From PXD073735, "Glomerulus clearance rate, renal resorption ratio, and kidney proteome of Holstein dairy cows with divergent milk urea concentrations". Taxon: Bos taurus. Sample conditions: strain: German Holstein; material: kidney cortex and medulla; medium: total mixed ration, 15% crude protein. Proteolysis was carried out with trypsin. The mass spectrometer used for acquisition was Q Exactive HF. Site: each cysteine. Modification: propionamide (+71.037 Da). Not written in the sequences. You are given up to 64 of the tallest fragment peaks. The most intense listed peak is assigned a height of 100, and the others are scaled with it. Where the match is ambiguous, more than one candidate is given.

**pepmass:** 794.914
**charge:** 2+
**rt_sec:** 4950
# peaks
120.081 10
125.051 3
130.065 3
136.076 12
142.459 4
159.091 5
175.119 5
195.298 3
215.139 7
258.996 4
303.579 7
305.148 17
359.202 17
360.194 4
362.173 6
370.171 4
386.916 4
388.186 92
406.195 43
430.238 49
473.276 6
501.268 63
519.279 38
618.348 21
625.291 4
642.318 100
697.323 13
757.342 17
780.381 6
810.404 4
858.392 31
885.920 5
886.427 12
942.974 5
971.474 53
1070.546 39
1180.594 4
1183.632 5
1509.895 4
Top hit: [Formyl]-LYTLVLTDPDAPSR
Est. probability: 90%
Modified residues: formylation on the N-terminus
Calculated monoisotopic mass: 1587.8144 Da
Intensity explained: 85%
Bonds covered: 10 of 13
Taxon: Bos taurus
Measured neutral mass: 1587.813 Da
Order taken from the database: L1-Y2, P9-D10, P12-S13
Ions assigned:
m/z 136.076: Y immonium
m/z 175.119: y1
m/z 215.139: TL internal
m/z 305.148: b2
m/z 359.202: y3
m/z 370.171: y7-H2O(2+)
m/z 388.186: b3-H2O
m/z 406.195: b3
m/z 430.238: y4
m/z 501.268: b4-H2O
m/z 519.279: b4
m/z 618.348: b5
m/z 625.291: y6-NH3
m/z 642.318: y6
m/z 757.342: y7
m/z 858.392: y8
m/z 971.474: y9
m/z 1070.546: y10
m/z 1183.632: y11